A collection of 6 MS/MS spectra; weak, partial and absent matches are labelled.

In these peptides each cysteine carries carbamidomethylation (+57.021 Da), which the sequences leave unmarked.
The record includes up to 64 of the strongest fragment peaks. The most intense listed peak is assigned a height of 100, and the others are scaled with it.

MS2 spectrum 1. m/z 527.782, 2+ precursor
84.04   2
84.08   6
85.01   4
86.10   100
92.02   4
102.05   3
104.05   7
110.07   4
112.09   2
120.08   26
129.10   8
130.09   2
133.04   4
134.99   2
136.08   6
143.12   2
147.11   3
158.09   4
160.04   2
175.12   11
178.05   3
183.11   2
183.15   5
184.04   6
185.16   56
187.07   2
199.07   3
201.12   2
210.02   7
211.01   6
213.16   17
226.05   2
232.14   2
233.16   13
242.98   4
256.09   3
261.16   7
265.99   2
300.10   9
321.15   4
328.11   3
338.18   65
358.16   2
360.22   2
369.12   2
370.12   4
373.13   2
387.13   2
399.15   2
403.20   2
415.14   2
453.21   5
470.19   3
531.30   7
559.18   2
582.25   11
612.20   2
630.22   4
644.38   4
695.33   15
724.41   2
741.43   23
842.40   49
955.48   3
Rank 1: no peptide assigned

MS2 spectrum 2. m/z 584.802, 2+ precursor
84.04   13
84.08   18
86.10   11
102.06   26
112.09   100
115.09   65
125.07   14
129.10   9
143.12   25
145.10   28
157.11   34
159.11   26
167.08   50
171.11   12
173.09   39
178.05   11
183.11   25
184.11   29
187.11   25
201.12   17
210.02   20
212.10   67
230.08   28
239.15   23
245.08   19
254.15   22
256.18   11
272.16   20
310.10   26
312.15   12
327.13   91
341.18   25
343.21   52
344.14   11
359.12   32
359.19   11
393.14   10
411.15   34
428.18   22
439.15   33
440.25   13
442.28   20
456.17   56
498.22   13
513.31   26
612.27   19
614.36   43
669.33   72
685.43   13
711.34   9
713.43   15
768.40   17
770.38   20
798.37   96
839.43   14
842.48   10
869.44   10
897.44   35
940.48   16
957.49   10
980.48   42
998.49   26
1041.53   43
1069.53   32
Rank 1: SIEAVHEDIR, tentative, 60%; alternatively another sequence or form, tentative, 40%
Fragment annotation: 669.33 (y5), 768.40 (y6), 839.43 (y7), 201.12 (b2), 157.11 (y1-H2O), 183.11 (b2-H2O), 312.15 (b3-H2O), 84.04 (E-H2O immonium), 86.10 (L/I immonium), 102.06 (E immonium), 112.09 (R-NH3 immonium)

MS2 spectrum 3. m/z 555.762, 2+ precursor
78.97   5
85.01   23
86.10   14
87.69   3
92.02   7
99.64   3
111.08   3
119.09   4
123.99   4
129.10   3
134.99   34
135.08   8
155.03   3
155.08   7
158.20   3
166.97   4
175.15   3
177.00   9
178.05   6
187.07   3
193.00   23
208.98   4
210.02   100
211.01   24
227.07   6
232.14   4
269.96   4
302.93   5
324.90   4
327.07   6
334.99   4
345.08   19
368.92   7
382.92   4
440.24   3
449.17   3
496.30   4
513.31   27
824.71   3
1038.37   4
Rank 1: unassigned

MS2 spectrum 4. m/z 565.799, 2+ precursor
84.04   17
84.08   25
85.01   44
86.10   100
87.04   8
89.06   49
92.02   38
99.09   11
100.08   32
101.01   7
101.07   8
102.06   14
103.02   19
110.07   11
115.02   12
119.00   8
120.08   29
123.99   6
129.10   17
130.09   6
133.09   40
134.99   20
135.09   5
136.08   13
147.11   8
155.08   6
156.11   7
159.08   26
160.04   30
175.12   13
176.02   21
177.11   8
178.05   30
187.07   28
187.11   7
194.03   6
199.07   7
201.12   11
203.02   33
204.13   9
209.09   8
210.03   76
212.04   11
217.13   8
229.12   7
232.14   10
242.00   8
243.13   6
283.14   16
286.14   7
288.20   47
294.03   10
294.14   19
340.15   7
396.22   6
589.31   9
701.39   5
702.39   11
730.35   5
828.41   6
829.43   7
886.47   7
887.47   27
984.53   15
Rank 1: FPGQLNADLR, tentative, 40%; alternatively another sequence or form, tentative, 60%
Fragment annotation: 175.12 (y1), 288.20 (y2), 701.39 (y6), 886.47 (y8), 286.14 (y5-NH3++), 217.13 (a2), 84.04 (Q-NH3 immonium), 86.10 (L/I immonium), 101.07 (Q immonium), 120.08 (F immonium)

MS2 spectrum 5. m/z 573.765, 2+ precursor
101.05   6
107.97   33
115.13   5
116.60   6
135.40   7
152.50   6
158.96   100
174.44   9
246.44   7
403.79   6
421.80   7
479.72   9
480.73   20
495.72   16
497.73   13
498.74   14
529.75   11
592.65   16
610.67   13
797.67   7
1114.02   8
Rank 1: unknown

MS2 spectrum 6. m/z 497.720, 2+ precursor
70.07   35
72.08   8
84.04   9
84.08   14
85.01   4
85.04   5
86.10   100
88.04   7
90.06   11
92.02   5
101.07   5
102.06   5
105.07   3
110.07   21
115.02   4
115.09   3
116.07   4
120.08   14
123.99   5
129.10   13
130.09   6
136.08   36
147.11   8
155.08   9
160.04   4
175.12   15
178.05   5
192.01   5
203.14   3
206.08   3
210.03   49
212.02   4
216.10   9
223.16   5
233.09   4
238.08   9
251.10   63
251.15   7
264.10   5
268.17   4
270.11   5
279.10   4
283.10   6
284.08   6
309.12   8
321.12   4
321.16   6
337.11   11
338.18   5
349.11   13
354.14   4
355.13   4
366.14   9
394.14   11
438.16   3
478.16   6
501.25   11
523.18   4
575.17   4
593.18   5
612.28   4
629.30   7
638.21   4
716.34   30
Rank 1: DYSQYYR, fair, 75%; alternatively another sequence or form, speculative, 25%
Fragment annotation: 175.12 (y1), 338.18 (y2), 501.25 (y3), 629.30 (y4), 716.34 (y5), 279.10 (b2), 321.16 (y2-NH3), 612.28 (y4-NH3), 88.04 (a1), 251.10 (a2), 84.04 (Q-NH3 immonium), 101.07 (Q immonium), 136.08 (Y immonium)

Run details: In terms of species, the sample is from Homo sapiens. The sample was digested using trypsin. Source instrument: Q Exactive Plus. The software merged each recognised isotope cluster into one peak at charge 1.